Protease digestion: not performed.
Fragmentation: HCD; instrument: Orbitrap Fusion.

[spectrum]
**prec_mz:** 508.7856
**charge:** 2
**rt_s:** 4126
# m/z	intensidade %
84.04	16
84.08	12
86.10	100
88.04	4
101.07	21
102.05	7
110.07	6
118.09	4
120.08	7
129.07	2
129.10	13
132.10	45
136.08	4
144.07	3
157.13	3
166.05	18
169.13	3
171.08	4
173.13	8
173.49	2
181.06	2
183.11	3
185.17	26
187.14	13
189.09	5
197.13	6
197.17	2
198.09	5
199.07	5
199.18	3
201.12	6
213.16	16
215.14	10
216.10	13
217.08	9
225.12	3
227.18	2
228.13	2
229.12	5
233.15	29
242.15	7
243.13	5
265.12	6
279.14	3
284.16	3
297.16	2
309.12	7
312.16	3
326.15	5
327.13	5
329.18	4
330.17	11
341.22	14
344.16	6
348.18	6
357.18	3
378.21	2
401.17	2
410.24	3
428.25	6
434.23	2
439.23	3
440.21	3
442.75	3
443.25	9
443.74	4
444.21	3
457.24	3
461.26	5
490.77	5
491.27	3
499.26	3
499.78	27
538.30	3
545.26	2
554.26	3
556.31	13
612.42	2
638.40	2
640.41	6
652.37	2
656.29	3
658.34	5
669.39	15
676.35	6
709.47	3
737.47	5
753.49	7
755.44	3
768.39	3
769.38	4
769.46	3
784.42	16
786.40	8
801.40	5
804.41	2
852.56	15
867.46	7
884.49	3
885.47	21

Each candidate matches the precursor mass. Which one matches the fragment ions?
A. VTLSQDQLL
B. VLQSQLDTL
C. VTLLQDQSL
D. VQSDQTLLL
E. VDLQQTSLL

Choice B, VLQSQLDTL. Ion matches (b and y): 3 for A, 13 for B, 3 for C, 3 for D and 2 for E.

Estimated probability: 99%
Peak identities:
ion	m/z
Imm-Q-NH3	84.04
Imm-L/I	86.10
Imm-D	88.04
Imm-Q	101.07
y1	132.10
a2	185.17
internal-DT-CO	189.09
internal-QS-H2O	198.09
internal-DT-H2O	199.07
internal-LD-CO	201.12
b2	213.16
y2-H2O	215.14
internal-QS	216.10
internal-DT	217.08
internal-LD	229.12
y2	233.15
internal-LQ	242.15
internal-QSQ-H2O	326.15
internal-LQS	329.18
y3-H2O	330.17
b3	341.22
internal-QSQ	344.16
y3	348.18
internal-QLD	357.18
b4-H2O	410.24
b4	428.25
y4-H2O	443.25
internal-SQLD	444.21
internal-LQSQ	457.24
y4	461.26
precursor-H2O 2+	499.78
b5-H2O	538.30
b5	556.31
b6-NH3	652.37
y6-H2O	658.34
b6	669.39
y6	676.35
b7	784.42
y7-H2O	786.40
y7	804.41
b8-H2O	867.46
b8	885.47
Likely co-fragmented peptide: KIIDGLLVM(+15.99) (2+, m/z 509.30): y1 166.05, y2 265.12, y3 378.21, b6 640.41, b7 753.49, b8 852.56